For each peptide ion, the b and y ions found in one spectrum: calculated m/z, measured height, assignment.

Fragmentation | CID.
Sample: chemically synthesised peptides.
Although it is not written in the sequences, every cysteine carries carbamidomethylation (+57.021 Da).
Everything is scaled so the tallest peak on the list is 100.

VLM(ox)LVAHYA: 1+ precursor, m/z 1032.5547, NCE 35
360.195   3 b3, 390.177   13 y3, 461.214   8 y4,
473.279   4 b4, 560.283   7 y5, 572.348   2 b5,
643.385   10 b6, 673.367   16 y6, 780.444   32 b7,
820.402   2 y7, 943.507   100 b8

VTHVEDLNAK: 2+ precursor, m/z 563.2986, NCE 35
201.123   1 b2, 218.150   1 y2, 283.650   1 b5(2+),
332.193   2 y3, 338.182   9 b3, 341.164   1 b6(2+),
394.711   1 y7(2+), 397.706   1 b7(2+), 437.251   7 b4,
445.277   12 y4, 454.727   2 b8(2+), 463.241   100 y8(2+),
490.246   1 b9(2+), 513.764   13 y9(2+), 560.304   1 y5,
566.293   1 b5, 681.320   8 b6, 689.346   27 y6,
788.415   26 y7, 794.404   2 b7, 908.447   2 b8,
925.474   6 y8, 979.484   3 b9, 1026.521   1 y9

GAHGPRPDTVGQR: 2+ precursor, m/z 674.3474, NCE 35
266.125   5 b3, 303.178   1 y2, 323.146   5 b4,
338.175   1 y6(2+), 360.199   2 y3, 420.199   1 b5,
445.217   1 b9(2+), 459.267   4 y4, 464.752   1 y8(2+),
494.752   1 b10(2+), 513.278   3 y9(2+), 523.262   3 b11(2+),
541.789   15 y10(2+), 560.315   100 y5, 576.300   8 b6,
587.292   7 b12(2+), 610.318   7 y11(2+), 645.837   3 y12(2+),
673.353   1 b7, 772.395   14 y7, 788.380   94 b8,
889.427   3 b9, 928.496   1 y8, 988.496   7 b10,
1025.549   1 y9, 1045.517   4 b11, 1082.570   1 y10,
1173.576   12 b12, 1219.629   1 y11

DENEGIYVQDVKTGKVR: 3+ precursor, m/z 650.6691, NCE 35
245.077   7 b2, 274.187   1 y2, 280.679   1 y5(2+),
344.727   1 y6(2+), 359.120   3 b3, 394.261   3 y7(2+),
402.282   1 y3, 451.775   3 y8(2+), 459.304   2 y4,
488.162   11 b4, 515.804   14 y9(2+), 545.184   2 b5,
560.352   5 y5, 565.338   15 y10(2+), 646.870   1 y11(2+),
658.268   1 b6, 688.446   4 y6, 695.828   1 b12(2+),
703.412   16 y12(2+), 731.922   100 y13(2+), 746.352   1 b13(2+),
787.515   9 y7, 796.444   27 y14(2+), 821.331   1 b7,
853.465   69 y15(2+), 888.444   1 b16(2+), 902.542   3 y8,
917.987   1 y16(2+), 920.400   1 b8, 1030.600   2 y9,
1048.458   1 b9, 1129.669   1 y10, 1163.485   1 b10,
1262.554   1 b11, 1292.732   1 y11

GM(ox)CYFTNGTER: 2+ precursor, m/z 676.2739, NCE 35
205.064   5 b2, 304.162   9 y2, 339.164   1 y6(2+),
365.095   16 b3, 405.209   10 y3, 412.698   1 y7(2+),
462.231   42 y4, 494.230   1 y8(2+), 528.158   19 b4,
574.245   60 y9(2+), 576.274   56 y5, 647.763   17 y10(2+),
675.227   1 b5, 776.274   16 b6, 824.390   100 y7,
890.317   10 b7, 947.339   2 b8, 987.453   51 y8,
1048.386   2 b9, 1147.484   63 y9, 1177.429   4 b10

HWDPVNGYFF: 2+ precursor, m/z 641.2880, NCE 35
313.155   35 y2, 318.150   1 b5(2+), 324.146   2 b2,
375.172   1 b6(2+), 439.172   6 b3, 476.218   64 y3,
485.214   22 b8(2+), 533.239   5 y4, 536.225   6 b4,
558.749   100 b9(2+), 635.294   3 b5, 647.282   1 y5,
746.351   1 y6, 749.337   9 b6, 806.358   5 b7,
843.404   5 y7, 958.430   1 y8, 969.421   54 b8,
1116.490   13 b9